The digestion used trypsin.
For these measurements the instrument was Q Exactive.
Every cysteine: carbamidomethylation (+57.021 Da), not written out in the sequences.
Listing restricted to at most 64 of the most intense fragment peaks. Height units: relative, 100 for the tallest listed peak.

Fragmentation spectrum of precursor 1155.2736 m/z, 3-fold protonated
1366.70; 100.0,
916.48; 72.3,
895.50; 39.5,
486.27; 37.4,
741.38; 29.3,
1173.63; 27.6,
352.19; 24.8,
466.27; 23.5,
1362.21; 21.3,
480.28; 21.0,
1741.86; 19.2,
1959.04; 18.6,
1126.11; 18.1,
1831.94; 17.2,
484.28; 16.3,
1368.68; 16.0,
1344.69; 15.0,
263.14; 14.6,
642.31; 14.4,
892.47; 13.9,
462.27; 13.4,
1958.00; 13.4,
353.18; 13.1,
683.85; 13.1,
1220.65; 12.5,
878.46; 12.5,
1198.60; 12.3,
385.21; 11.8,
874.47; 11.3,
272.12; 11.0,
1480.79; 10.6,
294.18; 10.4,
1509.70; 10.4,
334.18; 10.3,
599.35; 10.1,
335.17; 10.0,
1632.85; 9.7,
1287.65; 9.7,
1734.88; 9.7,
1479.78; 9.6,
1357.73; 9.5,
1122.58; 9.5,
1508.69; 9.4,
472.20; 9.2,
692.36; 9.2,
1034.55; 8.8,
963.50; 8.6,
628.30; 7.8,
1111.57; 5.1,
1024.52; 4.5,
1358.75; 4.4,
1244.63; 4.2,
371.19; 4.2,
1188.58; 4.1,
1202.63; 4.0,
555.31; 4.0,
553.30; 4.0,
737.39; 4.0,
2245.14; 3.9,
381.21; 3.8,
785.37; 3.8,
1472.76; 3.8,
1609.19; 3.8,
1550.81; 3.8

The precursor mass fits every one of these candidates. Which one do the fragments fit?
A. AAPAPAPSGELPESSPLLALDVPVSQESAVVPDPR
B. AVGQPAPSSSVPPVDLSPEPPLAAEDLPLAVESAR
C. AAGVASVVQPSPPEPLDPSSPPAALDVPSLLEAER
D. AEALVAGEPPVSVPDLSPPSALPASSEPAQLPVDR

D
Matched b and y fragment ions: 2 for A, 0 for B, 2 for C and 22 for D.

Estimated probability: 99%
Fragment ions:
b(3): 272.12
internal PPV: 294.18
internal PPSA: 353.18
internal PPVS: 381.21
b(4): 385.21
b(5)-H2O: 466.27
internal PASSE: 472.20
internal PPVSV: 480.28
b(5): 484.28
y(4): 486.27
b(6): 555.31
y(5): 599.35
y(13)++: 683.85
b(8): 741.38
y(8)-NH3: 878.46
y(8): 895.50
y(18)++: 916.48
b(11): 1034.55
y(10): 1111.57
y(22)++: 1122.58
y(11): 1198.60
b(13)-H2O: 1202.63
b(13): 1220.65
y(27)++: 1362.21
y(13): 1366.70
y(14): 1479.78
y(14) isotope: 1480.79
y(15): 1550.81
b(17): 1632.85
y(17): 1734.88
y(18): 1831.94